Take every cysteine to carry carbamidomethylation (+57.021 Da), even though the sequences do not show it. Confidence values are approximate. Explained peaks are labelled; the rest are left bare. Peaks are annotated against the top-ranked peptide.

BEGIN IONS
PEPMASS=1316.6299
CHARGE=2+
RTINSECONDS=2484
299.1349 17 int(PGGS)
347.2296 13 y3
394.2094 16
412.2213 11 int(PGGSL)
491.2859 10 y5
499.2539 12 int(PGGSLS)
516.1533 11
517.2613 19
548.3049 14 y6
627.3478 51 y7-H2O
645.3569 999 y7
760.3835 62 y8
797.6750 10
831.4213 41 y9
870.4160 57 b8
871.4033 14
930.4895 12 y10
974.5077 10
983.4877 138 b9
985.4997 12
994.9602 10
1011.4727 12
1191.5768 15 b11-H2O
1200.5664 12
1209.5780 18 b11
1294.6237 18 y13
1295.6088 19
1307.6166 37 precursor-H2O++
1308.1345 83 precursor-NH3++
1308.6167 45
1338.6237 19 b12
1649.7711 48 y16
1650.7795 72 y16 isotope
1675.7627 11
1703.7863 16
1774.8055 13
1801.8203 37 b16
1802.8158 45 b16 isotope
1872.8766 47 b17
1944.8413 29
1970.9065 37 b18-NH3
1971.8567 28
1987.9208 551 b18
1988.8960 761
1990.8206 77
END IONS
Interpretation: TTSHTRGEIPEESNYVADPGGSLSK
P(correct): 90%
Also possible: none in contention
Mods: none
Formula: C110H174N32O43
Precursor mass error: +1.5 ppm
Share of listed intensity explained: 69%
Protein match: Zinc finger and BTB domain-containing protein 38 (ZBTB38, Q8NAP3)
Residues the ladder does not order: T1-E8, P10-E11, S13-Y15, G21-S22, L23-K25

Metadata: The sample material stems from Homo sapiens. Sample details: strain: U2OS; treatment: hydroxyurea; time: 24 h; extract: His10-SUMO-2 conjugate purification (denaturing). Proteolytic enzyme: trypsin. Ions fragmented via HCD.